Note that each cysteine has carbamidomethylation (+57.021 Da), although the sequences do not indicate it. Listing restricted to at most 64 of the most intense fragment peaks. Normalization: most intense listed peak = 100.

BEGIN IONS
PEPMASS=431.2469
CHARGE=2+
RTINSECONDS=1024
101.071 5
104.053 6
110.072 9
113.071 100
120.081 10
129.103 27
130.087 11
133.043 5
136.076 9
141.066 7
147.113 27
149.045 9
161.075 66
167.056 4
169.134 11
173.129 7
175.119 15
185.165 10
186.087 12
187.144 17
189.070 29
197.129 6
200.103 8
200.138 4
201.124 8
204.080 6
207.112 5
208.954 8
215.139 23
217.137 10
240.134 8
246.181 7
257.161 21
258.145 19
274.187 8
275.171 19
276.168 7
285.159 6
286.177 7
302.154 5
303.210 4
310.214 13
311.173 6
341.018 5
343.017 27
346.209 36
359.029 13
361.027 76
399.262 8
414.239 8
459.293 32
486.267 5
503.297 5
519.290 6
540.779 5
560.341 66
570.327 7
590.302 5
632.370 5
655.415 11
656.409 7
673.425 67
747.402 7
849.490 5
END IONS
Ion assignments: 101.071 [imm(Q)]; 104.053 [imm(M)]; 129.103 [y1-18]; 130.087 [y1-17]; 147.113 [y1]; 161.075 [a2]; 189.070 [b2]; 257.161 [y2-18]; 258.145 [y2-17]; 275.171 [y2]; 286.177 [int(TLA)]; 302.154 [b3]; 346.209 [y3]; 399.262 [int(LTLA)]; 459.293 [y4]; 560.341 [y5]; 655.415 [y6-18]; 673.425 [y6]
Putative peptide: GMLTLAQK
Reliability: very strong
PTMs: none | Elemental formula: C37H68N10O11S | Calculated monoisotopic mass: 860.4790 Da | Precursor error: +0.3 ppm | Explained intensity: 46% | Cleavages seen: 6 of 7 | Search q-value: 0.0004

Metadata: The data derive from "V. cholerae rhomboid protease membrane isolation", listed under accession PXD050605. Organism(s): Vibrio cholerae O1 biovar El Tor str. N16961. Sample conditions: strain: N16961; material: membrane fraction; fraction: gel band 10. The proteins were cleaved with trypsin. Spectrometer: Orbitrap Fusion Lumos.